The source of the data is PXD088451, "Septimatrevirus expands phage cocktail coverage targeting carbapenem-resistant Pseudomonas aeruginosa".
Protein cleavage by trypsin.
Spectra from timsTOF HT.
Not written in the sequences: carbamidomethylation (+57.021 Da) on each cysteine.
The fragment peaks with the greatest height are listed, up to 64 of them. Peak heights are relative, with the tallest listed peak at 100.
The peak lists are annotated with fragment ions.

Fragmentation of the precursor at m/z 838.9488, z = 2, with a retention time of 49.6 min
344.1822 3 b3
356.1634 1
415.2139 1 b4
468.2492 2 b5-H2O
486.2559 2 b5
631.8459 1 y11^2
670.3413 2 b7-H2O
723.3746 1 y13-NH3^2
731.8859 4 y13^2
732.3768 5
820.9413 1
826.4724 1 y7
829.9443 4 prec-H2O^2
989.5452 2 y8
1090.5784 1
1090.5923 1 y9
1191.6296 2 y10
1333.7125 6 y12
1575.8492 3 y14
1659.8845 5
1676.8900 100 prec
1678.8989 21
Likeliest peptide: TLEAATTYNHTLITK (prob. 0.99)
PTMs: none | Molecular formula: C74H121N19O25 | Calculated mass: 1675.8781 Da | Precursor error: +2.9 ppm | Matched intensity: 79% | Backbone bonds with an ion: 8 of 14 | From protein: Minor capsid protein (A0A6M4B9U3) | Cleavage: one end was not made by the enzyme | Residues the ladder does not order: N9-K15